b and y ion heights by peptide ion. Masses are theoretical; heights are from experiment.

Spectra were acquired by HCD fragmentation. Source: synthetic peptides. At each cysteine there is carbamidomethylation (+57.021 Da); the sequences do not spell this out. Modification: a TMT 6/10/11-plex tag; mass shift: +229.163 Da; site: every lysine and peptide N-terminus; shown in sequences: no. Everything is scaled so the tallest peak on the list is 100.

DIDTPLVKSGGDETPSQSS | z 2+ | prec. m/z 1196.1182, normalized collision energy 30
321.140 2 y3
345.197 29 b1
408.173 1 y4
458.281 11 b2
505.225 41 y5
573.308 100 b3
606.273 8 y6
674.356 30 b4
714.429 5 b9²⁺
735.316 2 y7
742.940 4 b10²⁺
771.451 4 b11²⁺
828.964 48 b12²⁺
884.493 12 b6
893.485 22 b13²⁺
944.009 39 b14²⁺
964.385 2 y10
983.561 16 b7
1036.052 9 b16²⁺
1051.417 2 y11
1100.081 18 b17²⁺
1143.597 13 b18²⁺
1340.819 7 b8
1408.675 10 y12
1427.851 2 b9
1484.872 2 b10
1507.744 3 y13
1656.921 3 b12
1717.881 7 y15
1785.964 1 b13
1818.928 7 y16
1887.011 4 b14

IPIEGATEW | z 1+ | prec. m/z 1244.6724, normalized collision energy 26
343.254 54 b1
440.307 3 b2
553.391 17 b3
563.246 1 y5
682.434 36 b4
692.289 5 y6
739.455 10 b5
810.492 27 b6
902.425 100 y8
911.540 21 b7
1040.583 53 b8

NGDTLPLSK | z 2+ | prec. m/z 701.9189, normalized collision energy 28
516.262 100 b3
673.445 100 y4
730.393 100 b5
887.576 50 y6

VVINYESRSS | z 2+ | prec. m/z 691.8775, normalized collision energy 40
106.050 4 y1
193.082 11 y2
329.239 100 b1
349.183 13 y3
428.307 90 b2
436.215 78 y4
541.391 51 b3
565.258 6 y5
595.840 17 b8²⁺
639.356 4 b9²⁺
655.434 84 b4
728.321 10 y6
818.497 24 b5
842.364 14 y7
947.540 20 b6
955.448 20 y8
1054.516 27 y9

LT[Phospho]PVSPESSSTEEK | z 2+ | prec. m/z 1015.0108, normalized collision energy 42
343.254 100 b1
376.276 92 y1
505.318 46 y2
524.268 13 b2
611.804 4 y9²⁺
634.361 32 y3
735.409 21 y4
822.441 22 y5
909.473 16 y6
996.505 28 y7
1125.547 6 y8
1222.600 28 y9
1309.632 14 y10
1505.753 11 y12

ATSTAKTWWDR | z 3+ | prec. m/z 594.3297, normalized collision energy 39
175.119 100 y1
290.146 5 y2
301.207 16 b1
402.255 7 b2
476.225 5 y3
489.287 6 b3
509.818 26 b6²⁺
560.342 30 b7²⁺
590.335 7 b4
596.327 5 y7²⁺
646.851 3 y8²⁺
653.382 18 b8²⁺
661.372 5 b5
690.367 5 y9²⁺
740.891 12 y10²⁺
746.422 5 b9²⁺
763.352 4 y5
803.935 36 b10²⁺
1120.610 1 y6
1191.647 1 y7

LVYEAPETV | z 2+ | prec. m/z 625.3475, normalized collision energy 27
118.086 2 y1
219.134 24 y2
343.254 1 b1
442.323 3 b2
445.229 28 y4
516.266 4 y5
605.386 4 b3
734.429 24 b4
805.466 100 b5
1031.561 28 b7
1132.609 1 b8